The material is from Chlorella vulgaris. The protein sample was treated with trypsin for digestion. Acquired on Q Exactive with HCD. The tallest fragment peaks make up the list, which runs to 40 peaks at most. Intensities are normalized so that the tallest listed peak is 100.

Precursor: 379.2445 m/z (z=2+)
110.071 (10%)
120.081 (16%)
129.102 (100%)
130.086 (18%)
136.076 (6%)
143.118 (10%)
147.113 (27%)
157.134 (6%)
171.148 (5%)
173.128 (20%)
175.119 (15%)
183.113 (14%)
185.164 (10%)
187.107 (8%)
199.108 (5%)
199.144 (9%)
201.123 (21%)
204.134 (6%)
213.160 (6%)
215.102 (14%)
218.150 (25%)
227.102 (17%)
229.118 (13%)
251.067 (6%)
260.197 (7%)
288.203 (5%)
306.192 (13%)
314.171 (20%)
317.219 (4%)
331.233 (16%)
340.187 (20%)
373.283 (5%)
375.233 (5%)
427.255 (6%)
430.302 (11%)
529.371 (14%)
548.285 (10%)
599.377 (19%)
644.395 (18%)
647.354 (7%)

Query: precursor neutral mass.
The calculation (m/z − 1.00728) × 2 returns 756.474 Da.

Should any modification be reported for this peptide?
No reportable modification.

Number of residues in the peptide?
Peptide length = 7 residues.

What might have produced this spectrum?
LDVVIAK
Confidence: firm, 99%

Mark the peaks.
  147.113 y1 +K
  218.150 y2 +A
  331.233 y3 +I
  430.302 y4 +V
  529.371 y5 +V
  644.395 y6 +D
  229.118 b2 +LD
  427.255 b4 +VV
  129.102 y1-H2O
  130.086 y1-NH3
  201.123 a2
  314.171 DVV internal

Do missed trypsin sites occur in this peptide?
No site was missed.

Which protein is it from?
Uncharacterized protein (D9Q98_010584, A0A9D4TQP5), residues 198 to 204.